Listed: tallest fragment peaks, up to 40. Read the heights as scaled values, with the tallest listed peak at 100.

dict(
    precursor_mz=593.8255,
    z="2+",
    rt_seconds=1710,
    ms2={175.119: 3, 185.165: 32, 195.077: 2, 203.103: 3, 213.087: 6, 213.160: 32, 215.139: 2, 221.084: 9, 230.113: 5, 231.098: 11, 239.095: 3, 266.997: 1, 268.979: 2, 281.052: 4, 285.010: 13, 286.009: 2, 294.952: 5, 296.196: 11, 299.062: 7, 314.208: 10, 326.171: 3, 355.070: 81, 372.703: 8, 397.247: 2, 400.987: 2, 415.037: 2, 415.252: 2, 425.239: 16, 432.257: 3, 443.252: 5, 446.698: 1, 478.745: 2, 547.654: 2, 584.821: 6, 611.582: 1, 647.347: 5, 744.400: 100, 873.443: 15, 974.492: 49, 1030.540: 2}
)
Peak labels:
- y1, 175.119
- y4, 432.257
- y6, 647.347
- y7, 744.400
- y7²⁺, 372.703
- y8, 873.443
- y9, 974.492
- b2, 213.160
- b3, 314.208
- b4, 443.252
- y9-H2O²⁺, 478.745
- b3-H2O, 296.196
- b4-H2O, 425.239
- a2, 185.165
- a4, 415.252
- precursor-H2O²⁺, 584.821
- internal TQ(+0.98)-CO, 203.103
- internal TQ(+0.98)-H2O, 213.087
- internal LT, 215.139
- internal TQ(+0.98), 231.098
Interpretation: VLTQ(+0.98)PSQSAVR [99%]
Modifications: deamidation on Q4
Molecular formula: C50H87N15O18
Theoretical neutral mass: 1185.6354 Da
Precursor error: +0.9 ppm
Protein match: Conserved oligomeric Golgi complex subunit 5 (COG5, Q9UP83)
Protein positions: 299-309
Order not shown by the fragments: V1-L2, S6-Q7, S8-V10

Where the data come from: Sampled organism(s): Homo sapiens. Peptides were generated by digestion with trypsin. Fragmentation method: HCD.